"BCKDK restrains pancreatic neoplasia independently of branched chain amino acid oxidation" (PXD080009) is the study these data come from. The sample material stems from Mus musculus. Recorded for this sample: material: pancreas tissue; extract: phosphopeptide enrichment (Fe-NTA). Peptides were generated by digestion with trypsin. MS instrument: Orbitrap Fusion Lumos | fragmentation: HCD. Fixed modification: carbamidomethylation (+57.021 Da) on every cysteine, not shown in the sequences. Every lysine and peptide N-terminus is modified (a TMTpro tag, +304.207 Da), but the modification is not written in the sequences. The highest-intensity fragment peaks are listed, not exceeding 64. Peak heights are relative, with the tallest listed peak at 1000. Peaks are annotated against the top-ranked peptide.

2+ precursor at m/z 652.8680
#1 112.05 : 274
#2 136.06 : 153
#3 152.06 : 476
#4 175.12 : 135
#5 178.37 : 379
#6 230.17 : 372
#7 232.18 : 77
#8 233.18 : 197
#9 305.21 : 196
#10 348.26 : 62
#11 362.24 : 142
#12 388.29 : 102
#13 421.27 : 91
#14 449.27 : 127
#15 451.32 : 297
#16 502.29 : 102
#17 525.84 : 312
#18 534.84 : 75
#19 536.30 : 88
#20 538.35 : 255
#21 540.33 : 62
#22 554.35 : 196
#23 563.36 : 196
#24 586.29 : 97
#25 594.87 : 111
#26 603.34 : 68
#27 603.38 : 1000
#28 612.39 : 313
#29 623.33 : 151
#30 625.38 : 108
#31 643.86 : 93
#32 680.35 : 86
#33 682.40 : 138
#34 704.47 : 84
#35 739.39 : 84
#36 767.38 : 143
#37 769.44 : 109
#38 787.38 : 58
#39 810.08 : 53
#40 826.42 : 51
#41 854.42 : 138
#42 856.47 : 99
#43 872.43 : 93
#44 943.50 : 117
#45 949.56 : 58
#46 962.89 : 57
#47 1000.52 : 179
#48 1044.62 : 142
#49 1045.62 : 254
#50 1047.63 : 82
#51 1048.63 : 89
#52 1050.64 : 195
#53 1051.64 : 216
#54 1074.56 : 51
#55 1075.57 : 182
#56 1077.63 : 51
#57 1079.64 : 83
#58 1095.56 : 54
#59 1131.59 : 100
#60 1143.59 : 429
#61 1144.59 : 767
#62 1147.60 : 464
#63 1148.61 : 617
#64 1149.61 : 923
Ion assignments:
451.32: y1 +K
538.35: y2 +S
625.38: y3 +S
682.40: y4 +G
769.44: y5 +S
856.47: y6 +S
943.50: y7 +S
362.24: b1 +G
449.27: b2 +S
536.30: b3 +S
623.33: b4 +S
680.35: b5 +G
767.38: b6 +S
854.42: b7 +S
421.27: a2
739.39: a6
826.42: a7
643.86: p-H2O(2+)
305.21: tag ion
Best match: GSSSGSSK, probability 99%
Mods: only the fixed ones
Elemental formula: C41[13C]14H95N11[15N]4O20
Calculated monoisotopic mass: 1303.7229 Da
Precursor mass error: -1.1 ppm
Protein's organism: Mus musculus
Measured neutral mass: 1303.721 Da
Residues whose order the peaks leave open: none